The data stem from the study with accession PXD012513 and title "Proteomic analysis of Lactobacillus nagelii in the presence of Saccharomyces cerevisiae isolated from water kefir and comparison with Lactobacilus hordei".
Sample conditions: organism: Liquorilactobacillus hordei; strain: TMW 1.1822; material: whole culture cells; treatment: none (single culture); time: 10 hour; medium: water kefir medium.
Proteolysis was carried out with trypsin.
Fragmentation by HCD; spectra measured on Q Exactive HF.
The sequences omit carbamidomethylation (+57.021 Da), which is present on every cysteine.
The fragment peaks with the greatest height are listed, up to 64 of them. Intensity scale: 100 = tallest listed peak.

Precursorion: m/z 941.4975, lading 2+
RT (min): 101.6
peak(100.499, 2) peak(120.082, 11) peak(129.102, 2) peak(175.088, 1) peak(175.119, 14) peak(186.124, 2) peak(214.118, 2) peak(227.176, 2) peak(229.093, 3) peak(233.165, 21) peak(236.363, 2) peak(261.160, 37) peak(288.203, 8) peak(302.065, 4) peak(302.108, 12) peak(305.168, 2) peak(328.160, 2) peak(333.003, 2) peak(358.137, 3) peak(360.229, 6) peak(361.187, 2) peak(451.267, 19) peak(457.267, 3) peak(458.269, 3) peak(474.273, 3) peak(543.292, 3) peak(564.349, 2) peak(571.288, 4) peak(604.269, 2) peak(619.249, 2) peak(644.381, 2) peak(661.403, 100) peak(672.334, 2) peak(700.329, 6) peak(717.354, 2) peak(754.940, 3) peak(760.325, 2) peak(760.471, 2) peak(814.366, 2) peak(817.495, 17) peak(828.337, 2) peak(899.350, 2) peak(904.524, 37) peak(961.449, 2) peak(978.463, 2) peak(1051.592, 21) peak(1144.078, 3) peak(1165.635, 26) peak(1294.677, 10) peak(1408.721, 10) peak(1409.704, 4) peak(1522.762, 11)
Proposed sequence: LFVNNENFSGVPIYIR [99%]
Mods: none
Chemical formula: C88H132N22O24
Calculated mass: 1880.9785 Da
Precursor error: +1.0 ppm
Matched intensity: 87%
Protein: Glucose-6-phosphate 1-dehydrogenase (zwf, A0A3S6QX85)
Neutral mass: 1880.980 Da
Fragment annotation:
175.119 → y1
288.203 → y2
451.267 → y3
564.349 → y4
661.403 → y5
760.471 → y6
817.495 → y7
904.524 → y8
1051.592 → y9
1165.635 → y10
1294.677 → y11
1408.721 → y12
1522.762 → y13
261.160 → b2
360.229 → b3
474.273 → b4
717.354 → b6
978.463 → b8
644.381 → y5-17
571.288 → b5-17
700.329 → b6-17
814.366 → b7-17
961.449 → b8-17
233.165 → a2
186.124 → int. VN-28
214.118 → int. VN
229.093 → int. NN
328.160 → int. VNN
358.137 → int. NNE
361.187 → int. FVN
120.082 → F immonium